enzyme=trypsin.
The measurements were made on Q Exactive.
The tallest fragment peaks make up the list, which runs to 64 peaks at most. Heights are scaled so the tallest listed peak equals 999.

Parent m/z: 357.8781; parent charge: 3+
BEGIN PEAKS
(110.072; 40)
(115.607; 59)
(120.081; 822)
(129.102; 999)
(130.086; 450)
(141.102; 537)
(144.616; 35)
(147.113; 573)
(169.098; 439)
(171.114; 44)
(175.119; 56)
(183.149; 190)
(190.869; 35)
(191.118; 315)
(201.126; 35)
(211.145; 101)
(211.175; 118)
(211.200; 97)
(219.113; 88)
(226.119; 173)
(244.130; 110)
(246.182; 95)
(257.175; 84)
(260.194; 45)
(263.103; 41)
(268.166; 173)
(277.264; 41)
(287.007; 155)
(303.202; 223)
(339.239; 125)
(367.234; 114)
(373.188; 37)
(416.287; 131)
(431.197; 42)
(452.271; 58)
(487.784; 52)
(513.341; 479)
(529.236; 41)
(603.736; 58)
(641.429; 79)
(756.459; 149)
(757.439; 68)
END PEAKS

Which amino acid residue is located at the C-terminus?
K (lysine).

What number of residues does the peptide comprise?
Residues: 10.

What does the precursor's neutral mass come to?
Neutral mass = 3 × (m/z − 1.00728) = 1070.612 Da.

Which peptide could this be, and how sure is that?
* PAFDKPLGVK (secure, 99%)

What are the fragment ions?
y1 = 147.113 | y2 = 246.182 | y3 = 303.202 | y4 = 416.287 | y5 = 513.341 | y5^2 = 257.175 | y6 = 641.429 | y7 = 756.459 | y8^2 = 452.271 | y9^2 = 487.784 | b2 = 169.098 | b4 = 431.197 | y1-H2O = 129.102 | y1-NH3 = 130.086 | a2 = 141.102 | internal LG = 171.114 | internal PL-CO = 183.149 | internal AF-CO = 191.118 | internal PL = 211.145 | internal AF = 219.113 | internal DK = 244.130 | internal FD = 263.103 | internal PLG = 268.166 | internal KPL = 339.239 | internal PLGV = 367.234 | immonium F = 120.081

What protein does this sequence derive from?
Pyruvate carboxylase (pyc, Q9KWU4), residues 492 to 501.

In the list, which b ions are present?
b2 and b4.

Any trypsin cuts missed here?
Missed sites: 0.